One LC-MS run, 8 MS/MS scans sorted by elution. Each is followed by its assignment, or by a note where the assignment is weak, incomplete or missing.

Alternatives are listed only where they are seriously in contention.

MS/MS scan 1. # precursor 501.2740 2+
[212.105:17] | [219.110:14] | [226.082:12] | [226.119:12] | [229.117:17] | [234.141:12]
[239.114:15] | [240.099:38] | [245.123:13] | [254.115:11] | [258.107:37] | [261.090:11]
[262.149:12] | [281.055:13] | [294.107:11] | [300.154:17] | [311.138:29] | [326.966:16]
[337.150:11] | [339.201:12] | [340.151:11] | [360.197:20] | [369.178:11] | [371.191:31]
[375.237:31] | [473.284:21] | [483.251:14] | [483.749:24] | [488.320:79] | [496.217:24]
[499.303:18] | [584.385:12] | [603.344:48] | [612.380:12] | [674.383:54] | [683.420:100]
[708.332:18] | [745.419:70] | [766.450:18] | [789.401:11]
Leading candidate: QQAADLISR
How sure: very high, 98%
Chemical formula: C41H72N14O15
Neutral mass: 1000.533 Da
Ion assignments: 229.117 [int(DL)] | 239.114 [b2-H2O] | 240.099 [b2-NH3] | 245.123 [y2-NH3] | 258.107 [int(AAD)] | 262.149 [y2] | 300.154 [int(ADL)] | 311.138 [b3-NH3] | 371.191 [int(AADL)] | 375.237 [y3] | 488.320 [y4] | 496.217 [b5-H2O] | 603.344 [y5] | 674.383 [y6] | 745.419 [y7]

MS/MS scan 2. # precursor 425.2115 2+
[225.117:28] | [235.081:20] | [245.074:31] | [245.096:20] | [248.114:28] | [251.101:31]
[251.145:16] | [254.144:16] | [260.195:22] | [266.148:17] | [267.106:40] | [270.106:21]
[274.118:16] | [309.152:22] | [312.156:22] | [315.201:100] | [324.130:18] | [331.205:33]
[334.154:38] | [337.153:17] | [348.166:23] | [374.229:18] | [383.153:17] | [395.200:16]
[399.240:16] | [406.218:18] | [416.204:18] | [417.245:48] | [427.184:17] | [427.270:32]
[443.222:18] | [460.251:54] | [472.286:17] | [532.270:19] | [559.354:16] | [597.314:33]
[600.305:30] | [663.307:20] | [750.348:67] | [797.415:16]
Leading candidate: none found
Neutral mass: 848.408 Da

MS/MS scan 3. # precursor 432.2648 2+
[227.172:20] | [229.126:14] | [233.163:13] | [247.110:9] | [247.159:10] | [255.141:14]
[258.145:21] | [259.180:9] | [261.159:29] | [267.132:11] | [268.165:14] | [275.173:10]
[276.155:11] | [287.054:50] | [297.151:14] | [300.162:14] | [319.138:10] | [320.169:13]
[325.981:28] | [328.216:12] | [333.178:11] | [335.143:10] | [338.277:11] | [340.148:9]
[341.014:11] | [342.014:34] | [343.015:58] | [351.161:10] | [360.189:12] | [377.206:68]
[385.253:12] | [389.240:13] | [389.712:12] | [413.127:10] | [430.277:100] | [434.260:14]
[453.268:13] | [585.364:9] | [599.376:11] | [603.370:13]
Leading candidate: LFLLTEK
How sure: very low, 35%
Neutral mass: 862.515 Da
Ion assignments: 233.163 [a2] | 258.145 [y2-H2O] | 261.159 [b2] | 276.155 [y2] | 377.206 [y3] | 585.364 [y5-H2O] | 603.370 [y5]

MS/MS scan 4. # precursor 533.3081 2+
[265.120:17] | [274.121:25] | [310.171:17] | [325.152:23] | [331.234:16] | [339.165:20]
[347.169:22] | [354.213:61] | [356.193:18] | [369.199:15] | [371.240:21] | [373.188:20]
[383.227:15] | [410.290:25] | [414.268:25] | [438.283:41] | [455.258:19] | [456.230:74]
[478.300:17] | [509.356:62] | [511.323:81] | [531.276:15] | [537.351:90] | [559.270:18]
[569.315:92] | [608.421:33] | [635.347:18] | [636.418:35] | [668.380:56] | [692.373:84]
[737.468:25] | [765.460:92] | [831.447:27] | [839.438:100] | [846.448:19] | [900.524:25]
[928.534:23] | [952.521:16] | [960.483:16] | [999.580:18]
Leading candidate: ILFGYTPVR
How sure: high, 95%
Chemical formula: C52H80N12O12
Neutral mass: 1064.602 Da
Ion assignments: 354.213 [y3-NH3] | 371.240 [y3] | 455.258 [y4-NH3] | 635.347 [y5] | 692.373 [y6] | 839.438 [y7] | 952.521 [y8]
Another precursor seems to contribute: RIPAVVEYVLSGHR, charge 3, m/z 532.64; its peaks: 369.199 [y3] | 438.283 [b4] | 456.230 [y4] | 537.351 [b5] | 569.315 [y5] | 636.418 [b6] | 668.380 [y6] | 765.460 [b7] | 831.447 [y7] | 960.483 [y8]

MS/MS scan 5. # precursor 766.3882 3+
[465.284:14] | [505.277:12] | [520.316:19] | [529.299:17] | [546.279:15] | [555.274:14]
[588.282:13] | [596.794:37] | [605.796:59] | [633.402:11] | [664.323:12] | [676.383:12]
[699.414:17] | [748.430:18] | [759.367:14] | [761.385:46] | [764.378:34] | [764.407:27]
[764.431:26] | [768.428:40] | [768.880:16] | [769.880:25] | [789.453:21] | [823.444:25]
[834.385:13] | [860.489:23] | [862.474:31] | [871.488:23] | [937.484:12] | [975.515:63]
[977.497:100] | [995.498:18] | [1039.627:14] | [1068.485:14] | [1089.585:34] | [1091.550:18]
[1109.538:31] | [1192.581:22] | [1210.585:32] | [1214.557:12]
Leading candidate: unassigned
Neutral mass: 2296.143 Da

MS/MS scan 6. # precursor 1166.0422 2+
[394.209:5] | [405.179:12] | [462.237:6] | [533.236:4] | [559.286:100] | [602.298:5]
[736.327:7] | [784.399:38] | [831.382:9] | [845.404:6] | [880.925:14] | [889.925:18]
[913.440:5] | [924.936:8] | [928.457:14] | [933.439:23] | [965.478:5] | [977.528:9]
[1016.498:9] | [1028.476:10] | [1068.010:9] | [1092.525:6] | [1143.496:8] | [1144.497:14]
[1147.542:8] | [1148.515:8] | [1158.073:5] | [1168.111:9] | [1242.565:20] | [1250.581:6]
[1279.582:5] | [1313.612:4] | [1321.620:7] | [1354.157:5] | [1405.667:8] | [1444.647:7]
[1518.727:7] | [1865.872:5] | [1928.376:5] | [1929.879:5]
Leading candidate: unknown
Neutral mass: 2330.070 Da

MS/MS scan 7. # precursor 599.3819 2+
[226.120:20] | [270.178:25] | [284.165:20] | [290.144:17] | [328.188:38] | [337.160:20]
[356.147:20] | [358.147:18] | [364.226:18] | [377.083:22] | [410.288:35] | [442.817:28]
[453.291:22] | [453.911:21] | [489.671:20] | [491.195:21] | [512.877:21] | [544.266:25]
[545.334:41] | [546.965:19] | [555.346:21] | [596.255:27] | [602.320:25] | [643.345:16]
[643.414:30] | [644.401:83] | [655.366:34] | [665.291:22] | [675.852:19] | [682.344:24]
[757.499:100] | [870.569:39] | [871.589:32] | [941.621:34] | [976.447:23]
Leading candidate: VIDIIDIRIK
How sure: low, 55%
Neutral mass: 1196.749 Da
Ion assignments: 328.188 [b3] | 644.401 [y5] | 757.499 [y6] | 870.569 [y7]

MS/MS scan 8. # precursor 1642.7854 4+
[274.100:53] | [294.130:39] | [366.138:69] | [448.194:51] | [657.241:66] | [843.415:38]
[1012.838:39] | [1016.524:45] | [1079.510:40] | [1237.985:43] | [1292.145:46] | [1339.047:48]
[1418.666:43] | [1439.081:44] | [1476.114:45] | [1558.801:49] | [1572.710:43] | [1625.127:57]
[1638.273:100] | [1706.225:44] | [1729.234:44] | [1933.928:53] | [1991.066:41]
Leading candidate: not identified
Neutral mass: 6567.112 Da

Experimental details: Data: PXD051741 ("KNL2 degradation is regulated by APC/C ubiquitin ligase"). Species of origin: Arabidopsis thaliana. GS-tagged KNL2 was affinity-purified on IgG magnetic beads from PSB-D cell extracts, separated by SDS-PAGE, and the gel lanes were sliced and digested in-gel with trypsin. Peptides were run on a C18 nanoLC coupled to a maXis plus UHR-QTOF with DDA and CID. Experimental condition: extract: IgG bead affinity purification, in-gel tryptic digest. Proteins were subjected to digestion with trypsin. Which instrument? maXis.